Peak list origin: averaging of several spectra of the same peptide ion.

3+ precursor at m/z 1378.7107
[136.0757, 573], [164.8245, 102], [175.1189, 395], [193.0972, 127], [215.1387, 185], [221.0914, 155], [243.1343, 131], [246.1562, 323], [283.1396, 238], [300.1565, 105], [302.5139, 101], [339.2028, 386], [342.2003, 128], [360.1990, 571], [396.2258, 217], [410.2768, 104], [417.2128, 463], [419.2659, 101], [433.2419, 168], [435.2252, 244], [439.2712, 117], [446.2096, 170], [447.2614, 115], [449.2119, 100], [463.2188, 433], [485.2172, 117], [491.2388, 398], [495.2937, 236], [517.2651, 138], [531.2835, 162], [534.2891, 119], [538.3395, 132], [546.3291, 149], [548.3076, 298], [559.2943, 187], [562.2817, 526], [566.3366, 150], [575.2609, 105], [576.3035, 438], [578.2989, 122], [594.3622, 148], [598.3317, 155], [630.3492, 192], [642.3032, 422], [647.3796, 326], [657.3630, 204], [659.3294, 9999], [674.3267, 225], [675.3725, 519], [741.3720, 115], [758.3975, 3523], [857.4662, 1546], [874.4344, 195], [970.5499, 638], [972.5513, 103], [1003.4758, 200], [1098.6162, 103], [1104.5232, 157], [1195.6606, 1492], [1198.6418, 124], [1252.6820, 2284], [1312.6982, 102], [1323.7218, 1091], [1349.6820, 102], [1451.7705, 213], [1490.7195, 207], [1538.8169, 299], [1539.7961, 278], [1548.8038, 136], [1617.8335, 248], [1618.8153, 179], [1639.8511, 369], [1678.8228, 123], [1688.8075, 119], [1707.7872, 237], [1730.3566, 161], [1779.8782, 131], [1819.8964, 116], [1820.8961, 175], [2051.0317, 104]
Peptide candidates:
1. E(pyro)LGYLVPQPDRVTVETTGIDSEITSQAGPQLVVPAMNAR [very high]
PTMs: cyclisation to pyroglutamate on E1
Theoretical neutral mass: 4133.1103 Da
Residues whose order the peaks leave open: E1-V6, P7-V12, T13-I19, D20-I23
What each peak is: 136.08 is immonium Y | 175.12 is y1 | 193.10 is int GY-CO | 215.14 is int IT | 221.09 is int GY | 243.13 is int EI | 246.16 is y2 | 283.14 is int GPQ | 339.20 is int PQL | 360.20 is y3 | 396.23 is int GPQL | 433.24 is int GYLV | 447.26 is int LGYL | 485.22 is int PAMNA | 491.24 is y4 | 562.28 is y5 | 598.33 is y11 2+ | 642.30 is y6-NH3 | 657.36 is b6 | 659.33 is y6 | 675.37 is b12 2+ | 741.37 is y7-NH3 | 758.40 is y7 | 857.47 is y8 | 970.55 is y9 | 1098.62 is y10 | 1195.66 is y11 | 1252.68 is y12 | 1323.72 is y13 | 1451.77 is y14 | 1538.82 is y15 | 1539.80 is y15 iso1 | 1617.83 is y31-H2O 2+ | 1639.85 is y16 | 1730.36 is y33-H2O 2+ | 2051.03 is b19

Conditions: Sample from Escherichia coli. How were the ions fragmented? By HCD.